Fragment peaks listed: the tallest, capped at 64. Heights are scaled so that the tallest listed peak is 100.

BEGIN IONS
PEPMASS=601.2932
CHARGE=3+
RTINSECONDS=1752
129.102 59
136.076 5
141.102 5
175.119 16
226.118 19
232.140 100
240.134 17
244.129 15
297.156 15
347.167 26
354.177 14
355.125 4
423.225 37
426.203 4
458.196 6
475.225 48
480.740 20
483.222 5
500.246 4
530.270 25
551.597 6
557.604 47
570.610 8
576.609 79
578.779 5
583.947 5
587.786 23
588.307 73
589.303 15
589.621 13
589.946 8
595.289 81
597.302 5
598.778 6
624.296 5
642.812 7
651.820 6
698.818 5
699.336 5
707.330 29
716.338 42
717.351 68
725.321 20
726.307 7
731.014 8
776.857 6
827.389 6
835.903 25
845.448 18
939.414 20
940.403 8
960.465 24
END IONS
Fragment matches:
175.119,y1
232.140,y2
347.167,y3
475.225,y4
588.307,y5
717.351,y6
845.448,y7
423.225,y7^2
960.465,y8
480.740,y8^2
530.270,y9^2
587.786,y10^2
651.820,y11^2
716.338,y12^2
500.246,b3
458.196,y4-17
699.336,y6-18
578.779,y10-18^2
642.812,y11-18^2
707.330,y12-18^2
354.177,b2-17
483.222,b3-17
725.321,b5-18
726.307,b5-17
939.414,b7-18
940.403,b7-17
598.778,b9-18^2
776.857,b12-18^2
595.289,precursor-18^3
244.129,internal DK
Candidate sequences:
1. QK[GG]EQDVDKELQDGR	very strong, 99%
Modified residues: a diglycine remnant of ubiquitin on K2; Monoisotopic mass: 1800.8602 Da; Bonds covered: 12 of 13; Protein: Endoplasmic reticulum membrane sensor NFE2L1 (Nfe2l1, Q61985); Species: Mus musculus; Residues the ladder does not order: Q1-K2

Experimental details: The biological source of the sample is Mus musculus. Sample conditions: material: macrophages; treatment: vehicle (PBS); extract: K-ε-GG ubiquitin remnant peptide enrichment. The proteins underwent trypsin digestion. The instrument was Q Exactive, and the fragmentation method was HCD.